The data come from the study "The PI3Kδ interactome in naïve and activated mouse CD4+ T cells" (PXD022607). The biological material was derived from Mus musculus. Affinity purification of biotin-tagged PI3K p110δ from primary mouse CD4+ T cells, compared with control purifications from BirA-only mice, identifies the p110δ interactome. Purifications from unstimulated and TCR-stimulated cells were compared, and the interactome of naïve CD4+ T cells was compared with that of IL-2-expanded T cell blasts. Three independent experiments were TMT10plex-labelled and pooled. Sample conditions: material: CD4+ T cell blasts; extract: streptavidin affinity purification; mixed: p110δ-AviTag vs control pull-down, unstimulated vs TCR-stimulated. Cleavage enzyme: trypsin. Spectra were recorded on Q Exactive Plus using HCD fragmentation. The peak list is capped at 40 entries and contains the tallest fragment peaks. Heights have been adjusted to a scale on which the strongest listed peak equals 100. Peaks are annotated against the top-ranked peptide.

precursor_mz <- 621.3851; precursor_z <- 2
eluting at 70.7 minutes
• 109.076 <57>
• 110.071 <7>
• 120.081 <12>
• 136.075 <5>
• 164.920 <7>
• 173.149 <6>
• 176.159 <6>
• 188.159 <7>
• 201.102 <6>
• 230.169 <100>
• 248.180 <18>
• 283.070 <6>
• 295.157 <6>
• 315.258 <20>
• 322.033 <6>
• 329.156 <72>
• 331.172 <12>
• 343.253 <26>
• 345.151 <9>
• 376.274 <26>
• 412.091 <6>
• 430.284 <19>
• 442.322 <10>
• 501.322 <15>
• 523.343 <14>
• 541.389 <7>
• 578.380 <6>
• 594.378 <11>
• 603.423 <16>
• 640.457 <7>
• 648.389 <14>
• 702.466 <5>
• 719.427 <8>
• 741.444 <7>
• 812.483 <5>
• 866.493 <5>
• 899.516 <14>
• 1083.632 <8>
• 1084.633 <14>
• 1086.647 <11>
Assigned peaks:
- imm(F), 120.081
- tag ion, 230.169
- a1+, 315.258
- b1+, 343.253
- y1+, 376.274
- b2+, 430.284
- b3+, 501.322
- y2+, 523.343
- y3+, 594.378
- b4+, 648.389
- b5+, 719.427
- y4+, 741.444
- y5+, 812.483
- b6+, 866.493
- y6+, 899.516
Best candidate: (+229.16)-LSAFAFK(+229.16)
Certainty: confident
Formula: C55[13C]8H98N10[15N]2O13; Calculated monoisotopic mass: 1240.7585 Da; Backbone bonds with an ion: 6 of 6; Protein match: WD repeat and HMG-box DNA-binding protein 1 (Wdhd1, P59328); Protein positions: 1110-1116; Organism: Mus musculus; Measured neutral mass: 1240.756 Da